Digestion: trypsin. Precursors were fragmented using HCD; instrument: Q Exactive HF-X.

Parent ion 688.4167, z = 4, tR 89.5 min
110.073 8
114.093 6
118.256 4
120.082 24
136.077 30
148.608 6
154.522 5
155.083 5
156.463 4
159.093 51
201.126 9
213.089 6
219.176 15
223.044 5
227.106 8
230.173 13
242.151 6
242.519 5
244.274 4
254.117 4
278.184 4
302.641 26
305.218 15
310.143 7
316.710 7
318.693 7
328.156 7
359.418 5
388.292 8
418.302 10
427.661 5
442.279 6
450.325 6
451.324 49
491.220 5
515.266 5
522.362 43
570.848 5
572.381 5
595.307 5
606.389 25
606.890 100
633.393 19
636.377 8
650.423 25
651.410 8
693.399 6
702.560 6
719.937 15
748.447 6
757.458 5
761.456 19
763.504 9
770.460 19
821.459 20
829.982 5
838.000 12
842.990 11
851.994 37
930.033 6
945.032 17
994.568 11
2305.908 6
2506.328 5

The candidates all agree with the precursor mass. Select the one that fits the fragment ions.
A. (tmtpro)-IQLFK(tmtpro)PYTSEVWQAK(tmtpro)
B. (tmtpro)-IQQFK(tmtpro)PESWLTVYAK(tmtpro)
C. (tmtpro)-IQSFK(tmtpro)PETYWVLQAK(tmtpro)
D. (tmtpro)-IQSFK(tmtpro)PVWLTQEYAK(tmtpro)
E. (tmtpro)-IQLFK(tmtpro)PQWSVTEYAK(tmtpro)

Answer: C
Matched b and y ion counts: 4 for A, 4 for B, 12 for C, 5 for D and 3 for E.

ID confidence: confident
Peak assignments:
- imm(F), 120.082
- imm(Y), 136.077
- imm(W), 159.093
- int. PE, 227.106
- int. LQ, 242.151
- intact tag, 305.218
- int. PET-H2O, 310.143
- int. PET, 328.156
- b1, 418.302
- y1, 451.324
- int. PETY, 491.220
- y2, 522.362
- b5²⁺, 606.890
- b3, 633.393
- y3, 650.423
- b7²⁺, 719.937
- b8-H2O²⁺, 761.456
- y4, 763.504
- b8²⁺, 770.460
- b9-H2O²⁺, 842.990
- b9²⁺, 851.994
- b10²⁺, 945.032
- b11²⁺, 994.568